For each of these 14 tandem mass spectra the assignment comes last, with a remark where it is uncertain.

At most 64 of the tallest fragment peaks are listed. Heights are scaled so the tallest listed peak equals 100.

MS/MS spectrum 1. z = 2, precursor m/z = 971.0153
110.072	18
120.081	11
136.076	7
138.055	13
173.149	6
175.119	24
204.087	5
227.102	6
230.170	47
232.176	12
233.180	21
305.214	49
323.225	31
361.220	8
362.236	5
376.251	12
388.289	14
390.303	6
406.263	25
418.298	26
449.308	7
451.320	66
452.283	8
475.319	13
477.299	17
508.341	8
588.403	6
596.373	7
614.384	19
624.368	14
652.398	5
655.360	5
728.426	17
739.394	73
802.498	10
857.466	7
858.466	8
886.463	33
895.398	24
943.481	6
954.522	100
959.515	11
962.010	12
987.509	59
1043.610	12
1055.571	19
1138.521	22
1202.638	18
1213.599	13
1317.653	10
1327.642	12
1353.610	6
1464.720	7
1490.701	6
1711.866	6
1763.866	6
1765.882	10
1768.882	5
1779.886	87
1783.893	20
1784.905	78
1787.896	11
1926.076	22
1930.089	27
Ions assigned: y1 451.320 | y2 614.384 | y3 728.426 | y4 857.466 | y5 954.522 | y6 1055.571 | y7 1202.638 | y8 1317.653 | y9 1464.720 | b1 406.263 | b2 477.299 | b3 624.368 | b4 739.394 | b5 886.463 | b6 987.509 | b8 1213.599 | b9 1327.642 | b10 1490.701 | a2 449.308 | a3 596.373 | a5 858.466 | a6 959.515 | prec-H2O 2+ 962.010 | int PE 227.102 | F immonium 120.081 | Y immonium 136.076 | tag ion 305.214
Call: [TMTpro]-TAFDFTPENYK[TMTpro]
Confidence: 99%
Monoisotopic mass: 1940.0177 Da | Bonds covered: 10 of 10 | From protein: NADH dehydrogenase [ubiquinone] flavoprotein 2, mitochondrial isoform X1 (LOC103066080, A0A9F2WDI3) | Observed mass: 1940.016 Da

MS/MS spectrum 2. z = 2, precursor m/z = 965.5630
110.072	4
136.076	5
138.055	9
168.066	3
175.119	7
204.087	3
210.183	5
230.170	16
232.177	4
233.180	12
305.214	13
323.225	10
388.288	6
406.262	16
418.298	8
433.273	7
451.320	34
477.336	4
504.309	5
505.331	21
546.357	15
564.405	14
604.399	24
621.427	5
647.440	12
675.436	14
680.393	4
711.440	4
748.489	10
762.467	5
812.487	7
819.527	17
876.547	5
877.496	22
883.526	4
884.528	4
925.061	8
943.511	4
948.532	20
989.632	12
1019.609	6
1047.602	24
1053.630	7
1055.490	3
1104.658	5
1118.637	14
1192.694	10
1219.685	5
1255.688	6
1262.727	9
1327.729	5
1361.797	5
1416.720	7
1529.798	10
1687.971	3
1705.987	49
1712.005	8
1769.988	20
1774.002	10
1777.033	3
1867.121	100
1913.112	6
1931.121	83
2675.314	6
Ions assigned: y1 451.320 | y2 564.405 | y3 711.440 | y4 812.487 | y5 883.526 | y7 1053.630 | y9 1255.688 | b1 406.262 | b2 505.331 | b3 604.399 | b4 675.436 | b5 762.467 | b6 877.496 | b7 948.532 | b8 1047.602 | b9 1118.637 | b10 1219.685 | y4-CH4SO 748.489 | y5-CH4SO 819.527 | y7-CH4SO 989.632 | y8-CH4SO 1104.658 | y10-CH4SO 1262.727 | y11-CH4SO 1361.797 | a2 477.336 | a4 647.440 | a8 1019.609 | tag ion 305.214 | y5 isotope 884.528
Call: [TMTpro]-TVVASDAVATM[Oxidation]LK[TMTpro]
Confidence: 99%
Monoisotopic mass: 1929.1102 Da | Bonds covered: 12 of 12 | From protein: Titin (TTN, A0A9F5I8Y1) | Observed mass: 1929.111 Da

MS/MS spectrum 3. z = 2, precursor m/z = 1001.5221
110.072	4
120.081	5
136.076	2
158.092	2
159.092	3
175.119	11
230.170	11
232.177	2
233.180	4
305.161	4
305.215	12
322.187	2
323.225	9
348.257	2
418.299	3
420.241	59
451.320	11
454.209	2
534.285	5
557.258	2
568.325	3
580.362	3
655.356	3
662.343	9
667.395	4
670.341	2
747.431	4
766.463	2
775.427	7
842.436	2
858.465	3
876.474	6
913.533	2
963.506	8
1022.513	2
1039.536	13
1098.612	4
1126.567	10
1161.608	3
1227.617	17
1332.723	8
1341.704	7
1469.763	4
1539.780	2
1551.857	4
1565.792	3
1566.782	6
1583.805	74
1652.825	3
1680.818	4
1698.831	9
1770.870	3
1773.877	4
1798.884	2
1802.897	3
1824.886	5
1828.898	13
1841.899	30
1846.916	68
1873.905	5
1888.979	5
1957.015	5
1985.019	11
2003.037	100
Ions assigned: y1 175.119 | y2 322.187 | y4 568.325 | y5 655.356 | y8 1039.536 | y9 1126.567 | y10 1227.617 | b1 420.241 | b2 534.285 | b3 662.343 | b4 775.427 | b5 876.474 | b6 963.506 | b8 1161.608 | y1-NH3 158.092 | y2-NH3 305.161 | y8-NH3 1022.513 | b5-H2O 858.465 | a4 747.431 | F immonium 120.081 | W immonium 159.092 | tag ion 305.215
Call: [TMTpro]-N[Deamidated]NQITSPTWSFVFR
Confidence: 98%
Monoisotopic mass: 2001.0281 Da | Bonds covered: 11 of 13 | From protein: Amine oxidase (LOC103048487, A0A9F2R8Q7) | Observed mass: 2001.030 Da

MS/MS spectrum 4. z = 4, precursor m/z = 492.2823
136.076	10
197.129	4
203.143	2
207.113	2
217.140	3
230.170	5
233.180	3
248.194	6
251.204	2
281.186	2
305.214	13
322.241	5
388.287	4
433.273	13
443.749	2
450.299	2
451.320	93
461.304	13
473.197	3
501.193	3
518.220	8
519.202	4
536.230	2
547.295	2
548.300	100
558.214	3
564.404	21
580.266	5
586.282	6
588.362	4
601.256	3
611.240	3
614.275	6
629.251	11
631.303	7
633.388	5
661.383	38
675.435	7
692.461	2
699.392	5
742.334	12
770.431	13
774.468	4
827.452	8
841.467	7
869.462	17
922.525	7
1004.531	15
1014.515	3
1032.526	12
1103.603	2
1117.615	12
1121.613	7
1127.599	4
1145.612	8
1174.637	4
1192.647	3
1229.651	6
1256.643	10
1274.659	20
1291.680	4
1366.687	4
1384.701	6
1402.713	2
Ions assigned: none made
Call: unidentified
Observed mass: 1965.100 Da

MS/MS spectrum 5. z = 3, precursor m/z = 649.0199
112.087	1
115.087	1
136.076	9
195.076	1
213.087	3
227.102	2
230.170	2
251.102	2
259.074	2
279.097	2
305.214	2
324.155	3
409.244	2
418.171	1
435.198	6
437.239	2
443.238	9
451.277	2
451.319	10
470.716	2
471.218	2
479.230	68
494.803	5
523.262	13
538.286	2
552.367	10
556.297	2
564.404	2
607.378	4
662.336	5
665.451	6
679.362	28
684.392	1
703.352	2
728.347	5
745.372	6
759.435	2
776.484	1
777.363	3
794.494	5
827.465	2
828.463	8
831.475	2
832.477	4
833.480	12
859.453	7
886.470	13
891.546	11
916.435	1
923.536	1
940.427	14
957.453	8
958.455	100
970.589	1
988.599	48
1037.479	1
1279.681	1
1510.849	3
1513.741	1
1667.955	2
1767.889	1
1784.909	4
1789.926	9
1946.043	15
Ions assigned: y1 451.319 | y2 552.367 | y3 665.451 | y4 794.494 | y5 891.546 | y6 988.599 | y6 2+ 494.803 | y11 1510.849 | b2 279.097 | b3 435.198 | b6 745.372 | b8 957.453 | b8 2+ 479.230 | y4-H2O 776.484 | y6-H2O 970.589 | b3-NH3 418.171 | b6-NH3 728.347 | b8-NH3 940.427 | b8-NH3 2+ 470.716 | b9-NH3 1037.479 | a2 251.102 | int PD 213.087 | int PE 227.102 | int PPE 324.155 | int PPEI 437.239 | int PGRPD 523.262 | int PPEIT 538.286 | R-NH3 immonium 112.087 | Y immonium 136.076 | tag ion 305.214 | b8-NH3 2+ isotope 471.218
Call: YDRPGRPDPPEITK[TMTpro]
Confidence: 99%
Monoisotopic mass: 1944.0390 Da | Bonds covered: 9 of 13 | From protein: Titin (TTN, A0A9F5I8Y1) | Observed mass: 1944.038 Da

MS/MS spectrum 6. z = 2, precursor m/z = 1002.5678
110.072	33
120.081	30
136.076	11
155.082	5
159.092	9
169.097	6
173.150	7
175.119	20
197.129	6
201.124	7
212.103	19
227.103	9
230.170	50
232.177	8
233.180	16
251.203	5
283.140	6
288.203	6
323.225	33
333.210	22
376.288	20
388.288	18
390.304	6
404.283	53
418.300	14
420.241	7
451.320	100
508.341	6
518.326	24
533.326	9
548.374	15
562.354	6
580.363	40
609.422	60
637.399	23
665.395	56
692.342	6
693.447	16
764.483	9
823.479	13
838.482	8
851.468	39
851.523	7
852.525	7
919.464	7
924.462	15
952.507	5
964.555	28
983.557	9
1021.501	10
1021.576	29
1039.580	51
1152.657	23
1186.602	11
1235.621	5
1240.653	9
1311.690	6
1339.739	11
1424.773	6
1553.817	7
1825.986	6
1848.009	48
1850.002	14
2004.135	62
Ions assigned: y1 451.320 | y2 580.363 | y3 693.447 | y4 764.483 | y5 851.523 | y7 1039.580 | y8 1152.657 | b1 404.283 | b2 518.326 | b3 665.395 | b4 851.468 | b5 964.555 | b6 1021.576 | y2-H2O 562.354 | a1 376.288 | a3 637.399 | a4 823.479 | F immonium 120.081 | W immonium 159.092 | y5 isotope 852.525
Call: [TMTpro]-VNFWLGMSAIEK[TMTpro] with an M+1 precursor
Confidence: 99%
Monoisotopic mass: 2002.1207 Da | Bonds covered: 11 of 11 | From protein: Myoferlin isoform X1 (MYOF, A0A9F2WFG4) | Observed mass: 2003.121 Da (M+1 peak)

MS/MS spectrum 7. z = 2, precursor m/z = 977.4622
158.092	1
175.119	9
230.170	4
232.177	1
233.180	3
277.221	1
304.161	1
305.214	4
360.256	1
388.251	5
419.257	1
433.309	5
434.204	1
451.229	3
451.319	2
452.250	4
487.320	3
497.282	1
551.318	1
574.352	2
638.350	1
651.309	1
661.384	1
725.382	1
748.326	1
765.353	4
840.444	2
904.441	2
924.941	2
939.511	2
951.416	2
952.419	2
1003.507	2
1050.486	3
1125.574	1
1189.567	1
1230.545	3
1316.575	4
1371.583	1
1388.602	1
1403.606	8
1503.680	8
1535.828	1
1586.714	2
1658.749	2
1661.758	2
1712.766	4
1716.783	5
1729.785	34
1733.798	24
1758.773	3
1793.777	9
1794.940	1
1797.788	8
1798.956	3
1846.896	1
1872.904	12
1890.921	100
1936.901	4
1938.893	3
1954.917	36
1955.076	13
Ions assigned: y1 175.119 | y2 304.161 | y3 451.229 | y5 651.309 | y6 765.353 | y8 951.416 | y9 1050.486 | b5 904.441 | b6 1003.507 | b8 1189.567 | b11 1503.680 | y1-NH3 158.092 | y3-NH3 434.204 | y6-NH3 748.326 | tag ion 305.214
Call: [TMTpro]-M[Dioxidation]VSSYVGENAEFER
Confidence: 40%
Observed mass: 1952.910 Da

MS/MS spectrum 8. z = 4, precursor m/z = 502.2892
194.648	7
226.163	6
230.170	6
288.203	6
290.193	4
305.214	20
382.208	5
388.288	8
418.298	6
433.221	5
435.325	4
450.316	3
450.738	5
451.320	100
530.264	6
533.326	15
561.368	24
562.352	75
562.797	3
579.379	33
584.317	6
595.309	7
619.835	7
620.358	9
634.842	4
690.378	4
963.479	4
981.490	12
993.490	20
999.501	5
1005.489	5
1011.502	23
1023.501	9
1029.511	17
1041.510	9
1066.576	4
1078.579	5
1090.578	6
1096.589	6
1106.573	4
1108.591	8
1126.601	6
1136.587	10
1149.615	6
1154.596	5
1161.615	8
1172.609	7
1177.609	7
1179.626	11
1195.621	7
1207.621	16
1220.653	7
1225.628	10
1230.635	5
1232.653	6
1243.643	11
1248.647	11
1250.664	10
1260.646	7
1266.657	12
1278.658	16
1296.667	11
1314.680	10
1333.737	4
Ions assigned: none made
Call: unassigned
Observed mass: 2005.128 Da

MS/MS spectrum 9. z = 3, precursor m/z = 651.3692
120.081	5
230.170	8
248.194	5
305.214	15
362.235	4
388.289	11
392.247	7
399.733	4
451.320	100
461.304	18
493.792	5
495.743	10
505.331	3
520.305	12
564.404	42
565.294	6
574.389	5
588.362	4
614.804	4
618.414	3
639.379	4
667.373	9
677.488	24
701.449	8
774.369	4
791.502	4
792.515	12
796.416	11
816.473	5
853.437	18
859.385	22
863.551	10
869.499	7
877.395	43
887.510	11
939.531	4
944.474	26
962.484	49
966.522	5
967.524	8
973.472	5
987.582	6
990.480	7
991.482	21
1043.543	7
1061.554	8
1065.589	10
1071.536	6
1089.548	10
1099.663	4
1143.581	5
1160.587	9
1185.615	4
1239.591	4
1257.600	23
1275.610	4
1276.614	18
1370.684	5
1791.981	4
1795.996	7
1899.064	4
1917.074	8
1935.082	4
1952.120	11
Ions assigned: none made
Call: unidentified
Observed mass: 1951.086 Da

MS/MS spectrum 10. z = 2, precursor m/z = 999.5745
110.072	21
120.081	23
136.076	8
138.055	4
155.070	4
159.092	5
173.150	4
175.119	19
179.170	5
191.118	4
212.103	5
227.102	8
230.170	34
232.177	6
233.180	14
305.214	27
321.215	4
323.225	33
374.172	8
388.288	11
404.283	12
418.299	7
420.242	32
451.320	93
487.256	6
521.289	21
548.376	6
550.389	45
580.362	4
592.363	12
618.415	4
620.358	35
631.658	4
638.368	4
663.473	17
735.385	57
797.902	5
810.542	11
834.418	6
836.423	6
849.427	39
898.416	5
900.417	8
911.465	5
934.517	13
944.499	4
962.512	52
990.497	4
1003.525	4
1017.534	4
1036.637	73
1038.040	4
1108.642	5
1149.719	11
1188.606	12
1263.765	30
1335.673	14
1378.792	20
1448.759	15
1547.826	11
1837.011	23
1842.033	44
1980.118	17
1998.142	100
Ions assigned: y1 451.320 | y2 550.389 | y3 663.473 | y4 810.542 | y6 1036.637 | y7 1149.719 | y8 1263.765 | y9 1378.792 | b1 420.242 | b2 521.289 | b3 620.358 | b4 735.385 | b5 849.427 | b6 962.512 | b8 1188.606 | b9 1335.673 | b10 1448.759 | b11 1547.826 | b6-H2O 944.499 | a3 592.363 | a6 934.517 | prec 1998.142 | int PE 227.102 | int PEF 374.172 | int LPEF 487.256 | F immonium 120.081 | tag ion 305.214
Call: [TMTpro]-DTVN[Deamidated]NLPEFIVK[TMTpro]
Confidence: 99%
Monoisotopic mass: 1997.1330 Da | Bonds covered: 10 of 11 | From protein: Plexin-B2 (LOC103064452, A0A9F3QTY3) | Observed mass: 1997.134 Da

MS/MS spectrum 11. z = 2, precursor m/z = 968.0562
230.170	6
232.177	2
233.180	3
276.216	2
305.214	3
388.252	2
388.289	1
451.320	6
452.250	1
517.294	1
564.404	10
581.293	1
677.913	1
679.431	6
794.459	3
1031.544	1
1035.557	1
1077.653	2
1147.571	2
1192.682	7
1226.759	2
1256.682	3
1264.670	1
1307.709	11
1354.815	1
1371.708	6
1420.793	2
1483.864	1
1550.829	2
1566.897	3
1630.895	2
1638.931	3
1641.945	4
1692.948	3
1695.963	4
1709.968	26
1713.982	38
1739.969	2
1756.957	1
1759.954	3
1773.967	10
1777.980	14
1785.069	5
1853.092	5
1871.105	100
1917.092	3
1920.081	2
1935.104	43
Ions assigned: y1 451.320 | y2 564.404 | y3 679.431 | y4 794.459 | y5 1226.759 | y6 1354.815 | y6 2+ 677.913 | y7 1483.864 | b1 452.250 | b2 581.293 | b5 1256.682 | b6 1371.708 | b2-CH4SO 517.294 | b4-CH4SO 1077.653 | b5-CH4SO 1192.682 | b6-CH4SO 1307.709 | b7-CH4SO 1420.793 | prec 1935.104 | tag ion 305.214
Call: [TMTpro]-M[Oxidation]EQK[TMTpro]N[Deamidated]DLK[TMTpro]
Confidence: 90%
Monoisotopic mass: 1934.0964 Da | Bonds covered: 7 of 7 | From protein: ATP synthase mitochondrial F1 complex assembly factor 1 (ATPAF1, A0A9F2R4A2) | Observed mass: 1934.098 Da

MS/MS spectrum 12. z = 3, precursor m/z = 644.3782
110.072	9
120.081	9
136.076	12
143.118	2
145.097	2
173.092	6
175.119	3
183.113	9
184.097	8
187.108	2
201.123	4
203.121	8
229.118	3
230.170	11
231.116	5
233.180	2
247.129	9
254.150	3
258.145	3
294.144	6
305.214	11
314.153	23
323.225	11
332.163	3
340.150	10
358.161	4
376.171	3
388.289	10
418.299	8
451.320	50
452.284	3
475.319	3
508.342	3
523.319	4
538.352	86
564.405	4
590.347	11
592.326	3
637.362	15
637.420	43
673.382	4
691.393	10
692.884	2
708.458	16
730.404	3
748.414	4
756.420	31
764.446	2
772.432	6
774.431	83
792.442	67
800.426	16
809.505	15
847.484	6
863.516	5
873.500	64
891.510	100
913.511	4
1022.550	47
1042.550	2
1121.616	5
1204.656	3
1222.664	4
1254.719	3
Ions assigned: y1 451.320 | y2 538.352 | y3 637.420 | y4 708.458 | y5 809.505 | b1 418.299 | b2 475.319 | b3 590.347 | b4 691.393 | b5 792.442 | b6 891.510 | b7 1022.550 | b8 1121.616 | b9 1222.664 | b4-H2O 673.382 | b5-H2O 774.431 | b6-H2O 873.500 | b9-H2O 1204.656 | a5 764.446 | a6 863.516 | int TA-CO 145.097 | int TA 173.092 | int TV-H2O 183.113 | int VS 187.108 | int TV 201.123 | int VM-CO 203.121 | int VM 231.116 | int AVS 258.145 | int TVM-H2O 314.153 | int TVM 332.163 | tag ion 305.214
Call: [TMTpro]-LGDTTVMVTAVSK[TMTpro] with an M+1 precursor
Confidence: 99%
Monoisotopic mass: 1929.1102 Da | Bonds covered: 12 of 12 | From protein: polyribonucleotide nucleotidyltransferase (PNPT1, A0A9F2RDT2) | Observed mass: 1930.113 Da (M+1 peak)

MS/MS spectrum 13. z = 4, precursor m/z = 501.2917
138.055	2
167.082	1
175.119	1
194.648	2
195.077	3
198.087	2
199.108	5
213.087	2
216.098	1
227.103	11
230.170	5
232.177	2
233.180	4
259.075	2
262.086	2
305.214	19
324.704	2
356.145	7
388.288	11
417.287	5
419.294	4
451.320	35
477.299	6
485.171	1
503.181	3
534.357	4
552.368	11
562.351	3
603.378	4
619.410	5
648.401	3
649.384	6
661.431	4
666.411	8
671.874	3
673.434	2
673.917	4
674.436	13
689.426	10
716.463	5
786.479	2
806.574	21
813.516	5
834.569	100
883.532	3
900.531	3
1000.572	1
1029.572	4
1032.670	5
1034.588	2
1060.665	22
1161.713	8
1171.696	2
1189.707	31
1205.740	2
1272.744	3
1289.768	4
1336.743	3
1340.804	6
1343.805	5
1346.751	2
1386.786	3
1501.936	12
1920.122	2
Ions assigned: y1 451.320 | y2 552.368 | y3 666.411 | b2 834.569 | b4 1060.665 | b5 1189.707 | b6 1336.743 | y2-H2O 534.357 | y3-H2O 648.401 | y3-NH3 649.384 | y3-H2O 2+ 324.704 | b5-H2O 1171.696 | b6-CH4SO 1272.744 | b7-CH4SO 1386.786 | a2 806.574 | a4 1032.670 | a5 1161.713 | int NT-H2O 198.087 | int PE-CO 199.108 | int NT 216.098 | int PE 227.103 | int M[Oxidation]N 262.086 | int PEE 356.145 | int PEEM[Oxidation] 503.181 | tag ion 305.214
Call: [TMTpro]-PK[TMTpro]PEEM[Oxidation]NTK[TMTpro]
Confidence: 99%
Monoisotopic mass: 2001.1386 Da | Bonds covered: 6 of 8 | From protein: Calglandulin (MYL4, A0A9F2NPL7) | Observed mass: 2001.138 Da

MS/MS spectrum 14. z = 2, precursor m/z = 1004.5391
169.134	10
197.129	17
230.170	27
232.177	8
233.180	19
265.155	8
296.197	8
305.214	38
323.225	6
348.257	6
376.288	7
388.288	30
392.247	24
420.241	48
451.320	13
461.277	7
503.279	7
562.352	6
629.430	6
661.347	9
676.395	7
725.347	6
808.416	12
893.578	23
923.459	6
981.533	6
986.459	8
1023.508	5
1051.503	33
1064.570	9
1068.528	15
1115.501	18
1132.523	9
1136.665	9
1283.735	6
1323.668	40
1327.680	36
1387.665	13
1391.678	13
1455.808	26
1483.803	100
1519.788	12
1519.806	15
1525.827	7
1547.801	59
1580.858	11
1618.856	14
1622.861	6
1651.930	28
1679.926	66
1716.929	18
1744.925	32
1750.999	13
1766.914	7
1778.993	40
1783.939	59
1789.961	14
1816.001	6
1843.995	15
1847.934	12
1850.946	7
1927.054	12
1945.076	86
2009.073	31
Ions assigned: y2 265.155 | y4 461.277 | y5 893.578 | y7 1136.665 | y8 1283.735 | b1 420.241 | b4 725.347 | b6 986.459 | b7 1115.501 | b8 1547.801 | b2-CH4SO 503.279 | b4-CH4SO 661.347 | b5-CH4SO 808.416 | b7-CH4SO 1051.503 | b8-CH4SO 1483.803 | b9-CH4SO 1580.858 | b10-CH4SO 1679.926 | b11-CH4SO 1778.993 | a1 392.247 | a8 1519.806 | tag ion 305.214
Call: [TMTpro]-DM[Oxidation]GTFNEK[TMTpro]PVVF
Confidence: 99%
Monoisotopic mass: 2007.0632 Da | Bonds covered: 7 of 11 | From protein: NADP-dependent malic enzyme, mitochondrial-like (LOC103054707, A0A9F2RE26) | Observed mass: 2007.064 Da

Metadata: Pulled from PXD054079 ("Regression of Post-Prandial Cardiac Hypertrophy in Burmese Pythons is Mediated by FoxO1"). The sample was obtained from Python bivittatus. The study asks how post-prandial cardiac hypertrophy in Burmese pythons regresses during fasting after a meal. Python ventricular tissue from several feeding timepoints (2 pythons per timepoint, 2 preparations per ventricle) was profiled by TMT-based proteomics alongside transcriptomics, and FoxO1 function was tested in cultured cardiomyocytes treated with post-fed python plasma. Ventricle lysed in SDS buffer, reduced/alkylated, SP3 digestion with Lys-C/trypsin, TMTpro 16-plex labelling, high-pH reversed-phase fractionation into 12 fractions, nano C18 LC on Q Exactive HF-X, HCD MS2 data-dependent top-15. The proteins had been digested by trypsin. Spectra from Q Exactive HF-X. The software merged each recognised isotope cluster into one peak at charge 1.